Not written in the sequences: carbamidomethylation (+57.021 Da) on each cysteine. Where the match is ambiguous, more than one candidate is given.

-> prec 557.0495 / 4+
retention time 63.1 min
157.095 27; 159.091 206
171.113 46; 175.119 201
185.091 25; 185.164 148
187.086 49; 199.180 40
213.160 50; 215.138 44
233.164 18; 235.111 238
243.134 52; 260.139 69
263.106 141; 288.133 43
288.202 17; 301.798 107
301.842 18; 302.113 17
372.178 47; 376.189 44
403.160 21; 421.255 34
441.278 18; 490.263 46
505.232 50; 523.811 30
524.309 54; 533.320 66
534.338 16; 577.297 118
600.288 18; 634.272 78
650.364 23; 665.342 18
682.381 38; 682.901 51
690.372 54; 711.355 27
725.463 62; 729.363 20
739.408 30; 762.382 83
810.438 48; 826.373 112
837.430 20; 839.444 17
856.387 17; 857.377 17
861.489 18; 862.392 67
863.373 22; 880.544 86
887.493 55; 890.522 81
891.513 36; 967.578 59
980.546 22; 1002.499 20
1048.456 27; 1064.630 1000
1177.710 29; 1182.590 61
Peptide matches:
* M[Dioxidation]VLEELDWLPSPNRPLKR	85%
Mods: dioxidation on M1; Elemental formula: C99H161N27O29S; Monoisotopic mass: 2224.1674 Da; Precursor mass error: +0.7 ppm; Share of listed intensity explained: 61%; Backbone bonds with an ion: 10 of 17; From protein: MTHFR SAM-binding regulatory domain-containing protein (SMACR_00862, A0A8S9A7I5); Protein's organism: Sordaria macrospora; Order not fixed by the main ion series: M1-V2, L6-D7, P12-K17
Peak annotations:
157.095 27 = ?; 159.091 206 = imm. W
171.113 46 = ?; 175.119 201 = y1+
185.091 25 = internal PS; 185.164 148 = internal VL-CO
187.086 49 = ?; 199.180 40 = ?
213.160 50 = internal VL; 215.138 44 = internal LE-CO
233.164 18 = ?; 235.111 238 = a2+
243.134 52 = internal LE; 260.139 69 = ?
263.106 141 = b2+; 288.133 43 = ?
288.202 17 = ?; 301.798 107 = ?
301.842 18 = ?; 302.113 17 = internal DW
372.178 47 = internal LEE; 376.189 44 = b3+
403.160 21 = ?; 421.255 34 = ?
441.278 18 = ?; 490.263 46 = ?
505.232 50 = b4+; 523.811 30 = y9-H2O++
524.309 54 = y9-NH3++; 533.320 66 = ?
534.338 16 = ?; 577.297 118 = ?
600.288 18 = ?; 634.272 78 = b5+
650.364 23 = ?; 665.342 18 = ?
682.381 38 = ?; 682.901 51 = ?
690.372 54 = ?; 711.355 27 = ?
725.463 62 = ?; 729.363 20 = ?
739.408 30 = ?; 762.382 83 = ?
810.438 48 = ?; 826.373 112 = ?
837.430 20 = ?; 839.444 17 = ?
856.387 17 = ?; 857.377 17 = ?
861.489 18 = ?; 862.392 67 = b7+
863.373 22 = ?; 880.544 86 = y7+
887.493 55 = ?; 890.522 81 = ?
891.513 36 = ?; 967.578 59 = y8+
980.546 22 = ?; 1002.499 20 = ?
1048.456 27 = b8+; 1064.630 1000 = y9+
1177.710 29 = y10+; 1182.590 61 = ?

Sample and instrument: Sample species: Sordaria macrospora. Sample conditions: strain: R19027 (wild type); genotype: wild type; genome: PRJNA391581; material: mycelium; time: 7 days; medium: BMM liquid medium; method: trypsin digestion, pH 8. The digestion used trypsin.